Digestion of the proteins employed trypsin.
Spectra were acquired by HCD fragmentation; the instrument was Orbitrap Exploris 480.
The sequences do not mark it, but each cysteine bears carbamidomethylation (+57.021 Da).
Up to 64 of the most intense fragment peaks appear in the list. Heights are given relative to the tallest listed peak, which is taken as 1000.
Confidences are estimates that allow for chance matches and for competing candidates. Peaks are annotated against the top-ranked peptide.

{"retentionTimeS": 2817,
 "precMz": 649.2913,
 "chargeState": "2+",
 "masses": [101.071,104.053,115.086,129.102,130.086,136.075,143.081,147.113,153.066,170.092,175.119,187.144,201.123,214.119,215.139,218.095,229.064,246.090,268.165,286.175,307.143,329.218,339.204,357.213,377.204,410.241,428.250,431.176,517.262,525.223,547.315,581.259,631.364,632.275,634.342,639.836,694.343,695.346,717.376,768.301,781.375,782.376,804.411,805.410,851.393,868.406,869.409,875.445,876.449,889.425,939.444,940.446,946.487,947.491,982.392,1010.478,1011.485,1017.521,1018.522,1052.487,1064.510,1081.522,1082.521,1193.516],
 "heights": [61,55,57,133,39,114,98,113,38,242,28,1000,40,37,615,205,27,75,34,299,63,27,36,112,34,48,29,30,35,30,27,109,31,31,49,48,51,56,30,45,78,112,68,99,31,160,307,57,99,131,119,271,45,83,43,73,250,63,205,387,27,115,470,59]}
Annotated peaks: y1 147.11; y5 547.32; y6 634.34; y9 889.43; y10 1052.49; b2 246.09; y1-H2O 129.10; y1-NH3 130.09; y7-H2O 717.38; b2-NH3 229.06; a2 218.10; immonium M 104.05; immonium Y 136.08
Best match: NMYN[Ammonia-loss]GTSGTELK [40%]; alternatively anything else [60%]
Observed mass: 1296.568 Da